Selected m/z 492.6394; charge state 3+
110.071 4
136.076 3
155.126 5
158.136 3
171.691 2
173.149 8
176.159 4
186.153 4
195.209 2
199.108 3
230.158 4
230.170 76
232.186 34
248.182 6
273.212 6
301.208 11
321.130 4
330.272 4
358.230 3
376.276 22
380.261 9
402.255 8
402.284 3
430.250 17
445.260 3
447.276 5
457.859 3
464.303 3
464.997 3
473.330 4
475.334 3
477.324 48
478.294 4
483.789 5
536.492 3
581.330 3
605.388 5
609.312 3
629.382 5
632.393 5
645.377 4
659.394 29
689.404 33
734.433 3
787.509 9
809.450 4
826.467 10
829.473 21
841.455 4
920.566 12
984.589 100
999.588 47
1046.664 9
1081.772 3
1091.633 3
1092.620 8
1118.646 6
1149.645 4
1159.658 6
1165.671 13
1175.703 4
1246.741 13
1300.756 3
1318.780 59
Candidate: (tmt)-AEK(tmt)PDTK(tmt) - firm
PTMs: a TMT 6/10/11-plex tag on the N-terminus, a TMT 6/10/11-plex tag on K3 and a TMT 6/10/11-plex tag on K7 | Calculated mass: 1474.8964 Da | Error: -0.0 ppm | Intensity explained: 39% | Bonds covered: 5 of 6 | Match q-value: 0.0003
Peak assignments:
230.16,y2-H2O^2
230.17,cleaved tag
273.21,a1
301.21,b1
376.28,y1
402.26,a2
430.25,b2
477.32,y2
689.40,y4
787.51,b3
999.59,b5
1046.66,y5
1175.70,y6

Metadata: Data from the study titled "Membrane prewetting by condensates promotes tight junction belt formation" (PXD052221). The sample comes from Canis lupus familiaris. Sample details: strain: MDCK-II. Digestion was done with trypsin. The instrument in this experiment was Orbitrap Fusion Lumos.